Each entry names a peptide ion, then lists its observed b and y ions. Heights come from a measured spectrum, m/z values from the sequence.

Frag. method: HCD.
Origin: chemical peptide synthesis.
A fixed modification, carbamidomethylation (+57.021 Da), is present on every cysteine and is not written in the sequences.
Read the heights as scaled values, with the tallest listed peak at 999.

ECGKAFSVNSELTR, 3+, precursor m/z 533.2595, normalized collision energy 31
175.119 154 y1
276.167 169 y2
290.081 51 b2
360.188 17 y6(2+)
389.251 488 y3
518.293 327 y4
546.234 14 b5
605.325 757 y5
654.849 108 y12(2+)
693.302 17 b6
712.330 16 b13(2+)
719.368 999 y6
734.864 74 y13(2+)
780.334 99 b7
818.437 98 y7
879.403 43 b8
905.469 99 y8
993.446 14 b9
1052.537 45 y9
1123.574 42 y10

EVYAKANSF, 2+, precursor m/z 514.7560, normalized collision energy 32
166.086 873 y1
229.118 312 b2
253.118 440 y2
392.182 143 b3
566.293 873 y5
637.330 954 y6
800.394 999 y7

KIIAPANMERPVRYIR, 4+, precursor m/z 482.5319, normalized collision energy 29
175.119 47 y1
242.186 40 b2
288.203 24 y2
320.535 12 y7(3+)
355.270 15 b3
402.248 9 y6(2+)
426.307 15 b4
480.299 24 y7(2+)
501.273 471 y12(3+)
524.952 380 y13(3+)
562.647 999 y14(3+)
600.342 401 y15(3+)
610.340 16 y9(2+)
702.880 17 y11(2+)
751.406 173 y12(2+)
786.925 121 y13(2+)
843.467 24 y14(2+)

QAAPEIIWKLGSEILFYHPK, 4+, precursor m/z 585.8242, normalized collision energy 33
136.074 73 imm. Y
147.113 44 y1
200.103 193 b2
244.166 430 y2
271.140 210 b3
272.648 8 y4(2+)
346.182 122 y5(2+)
368.193 5 b4
381.224 198 y3
402.724 119 y6(2+)
459.266 8 y7(2+)
497.235 46 b5
544.288 393 y4
610.320 127 b6
652.356 41 y11(2+)
690.719 102 y17(3+)
691.356 999 y5
712.383 37 b13(2+)
716.403 97 y12(2+)
723.404 70 b7
768.925 9 b14(2+)
804.440 507 y6
809.443 134 y13(2+)
865.985 63 y14(2+)
909.483 46 b8
917.524 53 y7
922.527 57 y15(2+)
987.048 22 y16(2+)
1046.567 21 y8
1190.620 74 y10
1303.704 70 y11
1431.799 6 y12

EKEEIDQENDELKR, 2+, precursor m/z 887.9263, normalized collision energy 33
175.119 525 y1
258.145 174 b2
303.214 106 y2
387.187 311 b3
416.298 164 y3
516.230 161 b4
545.341 329 y4
573.773 37 y9(2+)
629.314 98 b5
630.315 69 y10(2+)
660.367 70 y5
694.836 81 y11(2+)
744.341 155 b6
759.358 251 y12(2+)
774.410 290 y6
823.405 218 y13(2+)
872.400 24 b7
903.453 315 y7
1001.442 28 b8
1031.512 516 y8
1146.539 999 y9
1230.512 63 b10
1259.623 425 y10
1359.555 16 b11
1388.665 322 y11
1472.639 23 b12
1517.708 279 y12
1600.734 40 b13

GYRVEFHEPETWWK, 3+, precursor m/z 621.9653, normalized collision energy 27
147.113 118 y1
221.092 6 b2
260.139 3 y3(2+)
333.192 102 y2
376.690 6 b6(2+)
377.193 12 b3
423.711 206 y6(2+)
445.219 582 b7(2+)
476.262 5 b4
488.232 6 y7(2+)
509.741 999 b8(2+)
519.271 40 y3
556.762 54 y8(2+)
558.267 33 b9(2+)
605.304 152 b5
620.319 74 y4
622.788 49 b10(2+)
630.296 94 y9(2+)
673.312 91 b11(2+)
744.351 29 y11(2+)
749.362 23 y5
752.373 197 b6
766.352 70 b12(2+)
846.414 584 y6
859.392 36 b13(2+)
889.432 66 b7
975.457 98 y7
1018.474 89 b8
1112.516 7 y8
1345.617 4 b11
1531.696 3 b12

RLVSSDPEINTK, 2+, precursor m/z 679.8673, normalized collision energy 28
147.113 92 y1
248.160 184 y2
362.203 227 y3
378.206 29 b7(2+)
442.727 24 b8(2+)
475.287 117 y4
499.269 42 b9(2+)
606.815 63 b11(2+)
658.352 999 b6
701.383 636 y6
884.447 480 b8
997.531 232 b9
1111.574 235 b10
1212.622 99 b11

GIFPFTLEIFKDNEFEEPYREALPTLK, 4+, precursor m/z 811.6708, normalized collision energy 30
147.113 158 y1
171.113 284 b2
260.197 109 y2
318.181 199 b3
415.234 24 b4
458.297 234 y4
594.343 163 y10(2+)
658.864 148 y11(2+)
693.685 102 y17(3+)
723.385 65 y12(2+)
742.707 80 y18(3+)
780.402 115 y19(3+)
796.920 199 y13(2+)
823.416 261 y20(3+)
861.111 155 y21(3+)
861.441 307 y14(2+)
894.794 488 y22(3+)
918.462 109 y15(2+)
943.816 359 y23(3+)
975.976 167 y16(2+)
976.167 999 y24(3+)
1025.190 258 y25(3+)
1040.023 135 y17(2+)
1113.557 218 y18(2+)
1170.099 83 y19(2+)
1234.621 134 y20(2+)
1341.687 67 y22(2+)

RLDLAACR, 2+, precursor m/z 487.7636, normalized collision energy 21
175.119 254 y1
270.192 66 b2
385.219 863 b3
477.224 78 y4
498.303 84 b4
569.341 70 b5
590.308 999 y5
640.378 157 b6
705.335 105 y6
800.408 275 b7
818.419 204 y7

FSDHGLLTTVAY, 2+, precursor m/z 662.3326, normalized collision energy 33
182.081 999 y1
253.118 625 y2
385.695 50 b7(2+)
436.219 30 b8(2+)
486.743 44 b9(2+)
487.194 69 b4
544.215 126 b5
657.299 405 b6
770.383 512 b7
871.431 157 b8
972.479 325 b9
1071.547 170 b10
1142.584 120 b11

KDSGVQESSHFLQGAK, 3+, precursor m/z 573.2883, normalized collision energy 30
147.113 280 y1
218.150 41 y2
244.129 116 b2
275.171 244 y3
331.161 121 b3
400.724 305 y7(2+)
403.230 123 y4
444.240 82 y8(2+)
487.251 114 b5
487.756 185 y9(2+)
516.314 219 y5
528.241 194 b10(2+)
552.278 32 y10(2+)
601.775 164 b11(2+)
615.310 112 b6
616.307 139 y11(2+)
658.318 106 b12(2+)
663.382 503 y6
665.841 84 y12(2+)
694.352 135 y13(2+)
722.347 97 b13(2+)
737.868 589 y14(2+)
744.352 49 b7
750.857 156 b14(2+)
786.376 252 b15(2+)
795.381 999 y15(2+)
800.441 205 y7
887.473 199 y8
918.416 140 b9
974.505 206 y9
1103.548 192 y10
1231.607 137 y11

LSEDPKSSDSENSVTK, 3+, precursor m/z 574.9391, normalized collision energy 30
147.113 63 y1
201.123 168 b2
248.160 96 y2
434.261 16 y4
445.193 72 b4
480.219 21 b9(2+)
542.246 15 b5
548.304 64 y5
591.286 46 y11(2+)
639.812 999 y12(2+)
645.278 14 b12(2+)
677.346 32 y6
697.326 91 y13(2+)
761.847 247 y14(2+)
764.378 85 y7
805.363 810 y15(2+)
879.405 35 y8
966.437 52 y9
1053.469 154 y10
1278.617 25 y12

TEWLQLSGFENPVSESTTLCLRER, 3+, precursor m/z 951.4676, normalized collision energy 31
175.119 142 y1
231.098 173 b2
417.177 391 b3
530.261 151 b4
771.404 53 b6
774.396 144 y13(2+)
831.417 153 y14(2+)
895.939 96 y15(2+)
969.473 210 y16(2+)
997.984 555 y17(2+)
1041.500 999 y18(2+)
1098.042 649 y19(2+)
1135.589 60 y9
1162.071 535 y20(2+)
1191.568 75 b10
1218.613 277 y21(2+)
1311.653 97 y22(2+)